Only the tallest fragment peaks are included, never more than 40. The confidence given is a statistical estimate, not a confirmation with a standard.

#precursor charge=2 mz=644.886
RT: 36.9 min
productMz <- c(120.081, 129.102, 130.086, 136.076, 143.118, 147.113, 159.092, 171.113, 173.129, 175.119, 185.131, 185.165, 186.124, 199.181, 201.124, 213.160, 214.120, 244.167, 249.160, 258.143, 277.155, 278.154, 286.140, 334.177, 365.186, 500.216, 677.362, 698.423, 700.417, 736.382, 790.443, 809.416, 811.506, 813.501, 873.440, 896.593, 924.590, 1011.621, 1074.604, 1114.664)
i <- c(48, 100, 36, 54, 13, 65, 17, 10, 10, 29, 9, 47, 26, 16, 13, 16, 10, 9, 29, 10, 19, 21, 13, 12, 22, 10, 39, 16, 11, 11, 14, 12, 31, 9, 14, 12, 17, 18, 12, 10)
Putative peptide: RIVLESLLSMK
Assignment confidence: confident, 99%
Modifications: none
Intensity explained: 39%
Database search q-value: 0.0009
Measured neutral mass: 1287.757 Da
Stretches of unproven order: R1-S6
Matched peaks: 129.102 -> y1-18, 130.086 -> y1-17, 147.113 -> y1, 278.154 -> y2, 365.186 -> y3, 698.423 -> b6, 811.506 -> b7, 896.593 -> a8, 924.590 -> b8, 1011.621 -> b9, 1114.664 -> y10-18

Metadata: Proteolysis: trypsin. Fragment spectra were generated by HCD and measured on Q Exactive HF.